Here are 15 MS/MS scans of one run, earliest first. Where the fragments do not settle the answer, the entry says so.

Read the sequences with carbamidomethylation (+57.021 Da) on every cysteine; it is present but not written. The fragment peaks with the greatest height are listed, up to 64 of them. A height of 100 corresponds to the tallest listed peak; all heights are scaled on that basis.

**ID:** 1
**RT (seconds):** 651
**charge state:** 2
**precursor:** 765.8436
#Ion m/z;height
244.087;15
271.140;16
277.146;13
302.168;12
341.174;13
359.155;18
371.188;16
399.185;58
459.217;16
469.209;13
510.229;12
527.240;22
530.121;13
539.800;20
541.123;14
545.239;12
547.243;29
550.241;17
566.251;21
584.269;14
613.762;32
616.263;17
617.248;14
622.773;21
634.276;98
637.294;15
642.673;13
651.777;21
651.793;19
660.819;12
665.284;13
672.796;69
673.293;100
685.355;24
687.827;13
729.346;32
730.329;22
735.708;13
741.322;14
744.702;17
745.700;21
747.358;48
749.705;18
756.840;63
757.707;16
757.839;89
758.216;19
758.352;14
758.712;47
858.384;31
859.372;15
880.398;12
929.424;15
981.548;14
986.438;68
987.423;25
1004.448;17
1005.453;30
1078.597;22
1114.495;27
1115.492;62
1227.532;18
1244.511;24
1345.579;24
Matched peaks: 359.155: internal-TEQ; 399.185: b4-H2O; 527.240: b5-H2O; 545.239: b5; 547.243: y4; 584.269: b6-H2O; 613.762: y11-NH3++; 616.263: y5-H2O; 617.248: y5-NH3; 634.276: y5; 672.796: y12++; 673.293: y12++ isotope; 729.346: y6-H2O; 730.329: y6-NH3; 747.358: y6; 756.840: parent-H2O++; 858.384: y7; 880.398: b9-NH3; 929.424: y8; 986.438: y9; 1114.495: y10; 1227.532: b12
Best hit: SVTEQGAE[-18.0106]LSNEER (prob. 80%); SVT[-18.0106]EQGAELSNEER (prob. 5%); something unlisted (prob. 15%)
The fragments leave the site open.

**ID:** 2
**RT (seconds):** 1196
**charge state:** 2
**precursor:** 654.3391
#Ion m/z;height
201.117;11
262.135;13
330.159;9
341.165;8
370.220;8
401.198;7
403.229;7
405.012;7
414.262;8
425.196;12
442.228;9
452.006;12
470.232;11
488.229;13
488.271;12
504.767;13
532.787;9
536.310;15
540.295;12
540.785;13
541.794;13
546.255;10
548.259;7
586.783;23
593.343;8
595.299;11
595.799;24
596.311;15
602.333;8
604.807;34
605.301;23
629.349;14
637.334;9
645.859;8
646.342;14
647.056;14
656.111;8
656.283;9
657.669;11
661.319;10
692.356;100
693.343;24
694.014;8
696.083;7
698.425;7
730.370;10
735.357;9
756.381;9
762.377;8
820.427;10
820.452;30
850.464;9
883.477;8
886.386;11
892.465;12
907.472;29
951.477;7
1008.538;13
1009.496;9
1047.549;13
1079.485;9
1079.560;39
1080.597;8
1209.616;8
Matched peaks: 201.117: a2; 262.135: y2; 401.198: b4; 425.196: y3; 488.229: b5; 504.767: y9++; 540.295: y10++; 595.299: y5; 595.799: y11-H2O++; 604.807: y11++; 692.356: y6; 820.452: y7; 883.477: b9; 907.472: y8; 1008.538: y9; 1079.560: y10
Best hit: VEATSKPGLYDK (prob. 99%)
PTMs: none; Elemental formula: C58H94N14O20; Precursor error: -10.1 ppm

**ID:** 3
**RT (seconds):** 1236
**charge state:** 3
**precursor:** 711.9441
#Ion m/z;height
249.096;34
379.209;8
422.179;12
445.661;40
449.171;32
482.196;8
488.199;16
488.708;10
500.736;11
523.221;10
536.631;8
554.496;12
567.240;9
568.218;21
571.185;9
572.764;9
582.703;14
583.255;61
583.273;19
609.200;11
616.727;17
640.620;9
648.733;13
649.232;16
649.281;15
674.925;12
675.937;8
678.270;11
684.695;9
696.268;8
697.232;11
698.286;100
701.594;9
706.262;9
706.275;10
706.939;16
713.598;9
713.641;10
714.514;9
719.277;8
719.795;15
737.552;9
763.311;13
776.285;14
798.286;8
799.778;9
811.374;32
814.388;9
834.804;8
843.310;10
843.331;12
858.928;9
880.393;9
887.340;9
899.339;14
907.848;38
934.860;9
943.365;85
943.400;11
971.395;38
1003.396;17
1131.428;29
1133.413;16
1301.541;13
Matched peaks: 249.096: b2; 445.661: b8++; 449.171: b4; 583.255: y4; 609.200: b5; 698.286: y5; 706.275: parent-NH3+++; 719.795: y11++; 763.311: y12++; 776.285: b13++; 811.374: y6; 834.804: y13-NH3++; 843.331: y13++; 899.339: y14-NH3++; 907.848: y14++; 934.860: y15-NH3++; 943.365: y15++; 971.395: y7; 1003.396: b9; 1131.428: y8; 1301.541: y10
Best hit: [-18.0106]-EHAECSHGLCCLDCTFR (prob. 65%); something unlisted (prob. 35%)

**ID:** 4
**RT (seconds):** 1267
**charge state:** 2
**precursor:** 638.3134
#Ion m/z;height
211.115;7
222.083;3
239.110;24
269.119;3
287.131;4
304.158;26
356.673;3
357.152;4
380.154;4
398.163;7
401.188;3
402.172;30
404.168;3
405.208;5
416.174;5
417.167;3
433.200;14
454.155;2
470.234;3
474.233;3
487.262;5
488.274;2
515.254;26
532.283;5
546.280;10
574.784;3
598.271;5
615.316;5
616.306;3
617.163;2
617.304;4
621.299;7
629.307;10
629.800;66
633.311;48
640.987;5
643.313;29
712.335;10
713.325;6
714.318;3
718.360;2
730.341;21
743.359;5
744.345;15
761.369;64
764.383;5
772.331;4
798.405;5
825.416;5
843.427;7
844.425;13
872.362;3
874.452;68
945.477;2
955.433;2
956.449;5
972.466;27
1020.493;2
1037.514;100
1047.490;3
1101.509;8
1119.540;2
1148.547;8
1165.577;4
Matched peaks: -
Best hit: no reliable match

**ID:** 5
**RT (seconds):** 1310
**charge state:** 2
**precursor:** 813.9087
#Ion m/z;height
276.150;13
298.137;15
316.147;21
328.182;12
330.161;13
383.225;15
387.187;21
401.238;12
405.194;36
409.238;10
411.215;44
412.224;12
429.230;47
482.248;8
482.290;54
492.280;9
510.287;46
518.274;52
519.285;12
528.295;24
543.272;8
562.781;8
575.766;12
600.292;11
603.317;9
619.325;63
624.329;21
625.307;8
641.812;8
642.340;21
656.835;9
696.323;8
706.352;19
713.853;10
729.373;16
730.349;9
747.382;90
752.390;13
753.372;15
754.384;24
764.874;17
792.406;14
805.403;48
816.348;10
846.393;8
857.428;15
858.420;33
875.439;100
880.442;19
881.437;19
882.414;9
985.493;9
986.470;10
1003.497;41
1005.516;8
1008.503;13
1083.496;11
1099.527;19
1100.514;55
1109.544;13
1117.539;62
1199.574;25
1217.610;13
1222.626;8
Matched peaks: -
Best hit: unknown

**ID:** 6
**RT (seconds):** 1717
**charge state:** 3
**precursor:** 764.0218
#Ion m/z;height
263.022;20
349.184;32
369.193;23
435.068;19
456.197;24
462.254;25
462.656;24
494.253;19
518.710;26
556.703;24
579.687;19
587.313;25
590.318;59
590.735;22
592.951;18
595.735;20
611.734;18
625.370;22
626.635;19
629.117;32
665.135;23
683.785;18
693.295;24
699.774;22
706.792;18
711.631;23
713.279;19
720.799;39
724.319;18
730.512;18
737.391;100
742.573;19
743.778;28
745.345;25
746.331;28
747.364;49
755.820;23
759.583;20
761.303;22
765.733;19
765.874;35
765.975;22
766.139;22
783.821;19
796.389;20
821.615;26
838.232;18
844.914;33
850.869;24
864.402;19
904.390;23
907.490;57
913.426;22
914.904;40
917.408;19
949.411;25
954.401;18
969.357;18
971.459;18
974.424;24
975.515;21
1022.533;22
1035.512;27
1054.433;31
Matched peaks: 349.184: y3; 369.193: y6++; 462.254: y4; 518.710: b11-H2O++; 590.318: y5; 683.785: b14-NH3++; 720.799: b15++; 724.319: b7; 737.391: y6; 850.869: b17++; 907.490: y8; 914.904: b18++; 949.411: b10-H2O; 971.459: b19++; 974.424: y18++; 1054.433: b11
Best hit: TAAVDHEADGSTNNGIFQISSR (prob. 90%)
PTMs: none; Elemental formula: C94H148N30O37; Precursor error: -8.1 ppm

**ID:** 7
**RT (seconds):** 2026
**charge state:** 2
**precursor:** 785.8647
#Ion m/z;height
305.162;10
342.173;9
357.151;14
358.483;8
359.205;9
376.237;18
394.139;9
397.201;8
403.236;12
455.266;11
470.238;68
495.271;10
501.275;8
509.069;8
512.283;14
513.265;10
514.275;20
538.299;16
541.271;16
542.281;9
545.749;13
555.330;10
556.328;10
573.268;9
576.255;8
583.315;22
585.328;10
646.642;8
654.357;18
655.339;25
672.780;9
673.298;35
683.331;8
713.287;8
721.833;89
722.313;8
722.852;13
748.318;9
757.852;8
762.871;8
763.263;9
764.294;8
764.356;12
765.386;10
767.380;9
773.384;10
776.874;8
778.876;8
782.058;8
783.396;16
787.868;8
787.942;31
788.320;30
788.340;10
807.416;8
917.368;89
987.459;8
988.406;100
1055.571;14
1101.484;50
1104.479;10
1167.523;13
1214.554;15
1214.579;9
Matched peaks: 357.151: b4; 455.266: internal-PMLL; 470.238: b5; 513.265: y5; 555.330: a6; 583.315: b6; 654.357: b7; 655.339: internal-PMLLAE; 673.298: y6; 721.833: y13++; 765.386: b8-H2O; 783.396: b8; 788.320: y7; 917.368: y8; 988.406: y9; 1101.484: y10; 1214.579: y11
Best hit: GAPMLLAEN[+0.9840]CSPGPR (prob. 40%); something unlisted (prob. 60%)

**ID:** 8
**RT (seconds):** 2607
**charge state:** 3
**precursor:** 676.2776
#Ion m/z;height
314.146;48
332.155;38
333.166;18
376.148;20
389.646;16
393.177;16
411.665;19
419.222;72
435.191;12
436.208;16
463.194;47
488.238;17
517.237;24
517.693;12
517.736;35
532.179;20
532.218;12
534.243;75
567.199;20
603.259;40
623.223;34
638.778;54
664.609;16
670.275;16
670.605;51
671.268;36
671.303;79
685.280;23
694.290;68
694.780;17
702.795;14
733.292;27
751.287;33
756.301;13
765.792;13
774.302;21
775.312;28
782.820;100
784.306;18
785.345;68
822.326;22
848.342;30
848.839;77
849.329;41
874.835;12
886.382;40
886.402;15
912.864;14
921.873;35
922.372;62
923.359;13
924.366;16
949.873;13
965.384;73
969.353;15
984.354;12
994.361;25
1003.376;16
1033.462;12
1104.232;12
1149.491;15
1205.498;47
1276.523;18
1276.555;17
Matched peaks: -
Best hit: no reliable match

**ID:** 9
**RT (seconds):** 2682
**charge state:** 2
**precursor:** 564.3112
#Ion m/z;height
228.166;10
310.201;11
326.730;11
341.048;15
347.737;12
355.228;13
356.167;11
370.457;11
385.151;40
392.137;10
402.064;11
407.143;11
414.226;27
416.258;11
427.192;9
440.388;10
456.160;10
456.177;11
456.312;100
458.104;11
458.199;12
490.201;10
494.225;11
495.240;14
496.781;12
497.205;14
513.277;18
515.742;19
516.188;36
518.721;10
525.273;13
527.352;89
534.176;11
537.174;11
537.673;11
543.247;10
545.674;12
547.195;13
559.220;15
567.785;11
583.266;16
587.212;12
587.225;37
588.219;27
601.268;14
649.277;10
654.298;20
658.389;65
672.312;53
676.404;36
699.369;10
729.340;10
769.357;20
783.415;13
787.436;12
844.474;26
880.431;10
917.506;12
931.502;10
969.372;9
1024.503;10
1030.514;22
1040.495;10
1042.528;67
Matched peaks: 414.226: y7-NH3++; 456.312: y4; 527.352: y5; 583.266: b5-H2O; 601.268: b5; 654.298: b6-H2O; 658.389: y6; 672.312: b6; 769.357: b7; 844.474: y7; 931.502: y8
Best hit: IT[-18.0106]SWMAPIVK (prob. 85%); something unlisted (prob. 15%)
PTMs: dehydration on T2; Elemental formula: C54H86N12O12S; Precursor error: -11.6 ppm

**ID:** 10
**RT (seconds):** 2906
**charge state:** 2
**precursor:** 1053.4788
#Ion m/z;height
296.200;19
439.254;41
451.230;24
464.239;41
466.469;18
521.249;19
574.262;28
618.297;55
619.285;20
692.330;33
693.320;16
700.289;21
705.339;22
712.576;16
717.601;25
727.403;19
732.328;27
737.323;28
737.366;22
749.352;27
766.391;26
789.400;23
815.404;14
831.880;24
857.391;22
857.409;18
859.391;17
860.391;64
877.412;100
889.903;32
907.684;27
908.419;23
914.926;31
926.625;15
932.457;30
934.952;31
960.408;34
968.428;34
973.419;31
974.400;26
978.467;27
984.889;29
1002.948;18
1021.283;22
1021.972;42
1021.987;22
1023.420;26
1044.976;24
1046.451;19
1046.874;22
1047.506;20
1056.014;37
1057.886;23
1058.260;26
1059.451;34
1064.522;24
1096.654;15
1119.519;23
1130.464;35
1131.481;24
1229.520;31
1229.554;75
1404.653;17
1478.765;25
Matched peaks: -
Best hit: no peptide assigned

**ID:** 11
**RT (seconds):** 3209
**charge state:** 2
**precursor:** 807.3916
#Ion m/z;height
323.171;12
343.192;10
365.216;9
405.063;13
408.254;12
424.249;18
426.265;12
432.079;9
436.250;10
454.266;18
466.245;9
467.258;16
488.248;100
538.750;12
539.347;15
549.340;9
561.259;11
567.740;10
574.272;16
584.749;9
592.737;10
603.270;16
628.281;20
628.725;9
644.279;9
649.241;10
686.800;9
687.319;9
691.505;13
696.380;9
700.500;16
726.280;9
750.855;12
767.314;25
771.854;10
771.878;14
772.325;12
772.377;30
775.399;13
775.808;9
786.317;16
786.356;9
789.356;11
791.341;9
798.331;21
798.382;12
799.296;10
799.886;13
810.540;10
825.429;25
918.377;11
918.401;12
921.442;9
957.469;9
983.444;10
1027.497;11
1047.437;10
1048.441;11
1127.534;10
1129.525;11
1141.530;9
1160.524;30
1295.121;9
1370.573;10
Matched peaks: 323.171: b4-H2O; 424.249: y4-CH4SO; 426.265: a5; 436.250: b5-H2O; 454.266: b5; 488.248: y4; 549.340: b6-H2O; 603.270: y5; 696.380: b7; 771.878: y13++; 772.325: y6-NH3; 775.399: parent-CH4SO++; 789.356: y6; 798.382: parent-H2O++; 825.429: b8; 918.401: y7; 983.444: y8-CH4SO; 1047.437: y8; 1048.441: y8 isotope; 1160.524: y9
Best hit: APATLLEEWDPM[+15.9949]PK (prob. 99%)
PTMs: oxidation on M12; Elemental formula: C73H112N16O23S; Precursor error: -7.5 ppm

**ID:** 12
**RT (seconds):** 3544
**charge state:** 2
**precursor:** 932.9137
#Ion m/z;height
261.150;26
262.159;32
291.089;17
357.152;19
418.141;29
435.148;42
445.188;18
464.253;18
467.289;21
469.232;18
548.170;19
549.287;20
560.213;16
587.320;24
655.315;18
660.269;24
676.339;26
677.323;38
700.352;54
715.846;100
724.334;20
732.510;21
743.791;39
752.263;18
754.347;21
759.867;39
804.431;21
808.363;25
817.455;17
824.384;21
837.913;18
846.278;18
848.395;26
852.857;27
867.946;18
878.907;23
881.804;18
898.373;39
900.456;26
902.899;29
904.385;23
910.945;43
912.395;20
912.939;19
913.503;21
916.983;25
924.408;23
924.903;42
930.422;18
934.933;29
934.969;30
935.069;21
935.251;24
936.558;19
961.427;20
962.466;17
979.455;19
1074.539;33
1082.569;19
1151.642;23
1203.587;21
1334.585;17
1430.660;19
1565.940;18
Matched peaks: 435.148: b4; 677.323: y5; 715.846: y11++; 808.363: y13-NH3++; 824.384: y6; 904.385: b8; 924.408: parent-NH3++; 924.903: parent-NH3++ isotope; 1074.539: y8; 1430.660: y11
Best hit: TMDSPMQIHFEQLCK (prob. 45%); something unlisted (prob. 55%)

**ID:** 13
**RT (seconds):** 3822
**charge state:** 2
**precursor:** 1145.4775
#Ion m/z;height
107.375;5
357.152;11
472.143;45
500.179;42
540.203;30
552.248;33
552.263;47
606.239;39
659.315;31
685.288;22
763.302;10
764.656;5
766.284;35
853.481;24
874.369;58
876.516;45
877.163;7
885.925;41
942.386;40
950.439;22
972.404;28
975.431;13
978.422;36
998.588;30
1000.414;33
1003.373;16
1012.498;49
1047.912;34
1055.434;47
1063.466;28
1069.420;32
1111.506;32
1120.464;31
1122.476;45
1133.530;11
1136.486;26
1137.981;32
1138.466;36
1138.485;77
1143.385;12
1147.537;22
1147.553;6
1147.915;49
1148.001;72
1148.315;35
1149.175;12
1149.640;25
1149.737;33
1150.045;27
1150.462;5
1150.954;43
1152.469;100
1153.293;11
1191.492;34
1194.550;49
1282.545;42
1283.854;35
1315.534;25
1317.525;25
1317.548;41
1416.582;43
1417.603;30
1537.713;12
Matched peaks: 357.152: b3; 874.369: b8; 975.431: b9; 1055.434: y8; 1120.464: b10-H2O; 1136.486: parent-H2O++; 1138.485: b10; 1152.469: y9; 1315.534: y10; 1416.582: y11
Best hit: PVCGTDMITYPNECTLCMK (prob. 90%)
PTMs: only the fixed ones; Elemental formula: C94H152N24O32S5; Precursor error: -8.9 ppm

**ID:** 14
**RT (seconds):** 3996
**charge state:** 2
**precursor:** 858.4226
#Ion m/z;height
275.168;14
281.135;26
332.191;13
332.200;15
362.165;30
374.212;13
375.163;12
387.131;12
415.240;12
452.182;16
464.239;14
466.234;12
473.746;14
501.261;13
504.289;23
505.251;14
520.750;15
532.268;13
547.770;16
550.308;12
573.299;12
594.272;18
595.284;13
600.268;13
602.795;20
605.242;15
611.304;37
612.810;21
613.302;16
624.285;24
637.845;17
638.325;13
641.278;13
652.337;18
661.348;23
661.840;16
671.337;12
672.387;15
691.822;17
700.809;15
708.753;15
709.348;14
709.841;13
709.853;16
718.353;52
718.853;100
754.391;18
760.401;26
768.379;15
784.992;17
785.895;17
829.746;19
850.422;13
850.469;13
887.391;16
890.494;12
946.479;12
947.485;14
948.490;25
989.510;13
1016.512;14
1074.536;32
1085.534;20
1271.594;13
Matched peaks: 362.165: internal-FVD; 473.746: b8++; 602.795: b10-NH3++; 611.304: b10++; 709.348: y11++; 709.841: b12-NH3++; 709.853: y11++ isotope; 718.353: b12++; 760.401: b7; 946.479: b8; 947.485: b8 isotope; 1074.536: b9
Best hit: QLGLHPNWQFVDVY (prob. 60%); something unlisted (prob. 40%)

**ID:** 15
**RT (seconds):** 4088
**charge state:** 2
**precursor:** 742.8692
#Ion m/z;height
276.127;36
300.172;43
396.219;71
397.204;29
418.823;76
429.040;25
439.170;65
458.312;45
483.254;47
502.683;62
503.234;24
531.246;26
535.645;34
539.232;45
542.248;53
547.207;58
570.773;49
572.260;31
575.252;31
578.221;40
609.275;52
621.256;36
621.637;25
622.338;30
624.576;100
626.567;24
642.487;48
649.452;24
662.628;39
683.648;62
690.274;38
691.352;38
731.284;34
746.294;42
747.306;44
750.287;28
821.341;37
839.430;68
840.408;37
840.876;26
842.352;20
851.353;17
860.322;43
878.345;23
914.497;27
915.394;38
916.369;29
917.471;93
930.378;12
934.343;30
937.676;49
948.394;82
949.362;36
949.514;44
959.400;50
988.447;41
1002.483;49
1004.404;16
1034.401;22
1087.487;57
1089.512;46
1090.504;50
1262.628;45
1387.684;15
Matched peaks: 396.219: b5; 483.254: b6; 839.430: y7; 1002.483: y8; 1089.512: y9; 1387.684: y13
Best hit: PAGGISYVVYEAMK (prob. 60%); something unlisted (prob. 40%)

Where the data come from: Washed sperm were sonicated in lysis buffer, and protein was quantified by BCA and digested with trypsin. Peptides were separated on a 25 cm C18 column with a nanoElute UHPLC and analysed label-free on a timsTOF Pro in PASEF mode. Sample conditions: organism: Macaca fascicularis; material: sperm. Digestion of the proteins employed trypsin. Acquisition instrument: timsTOF Pro.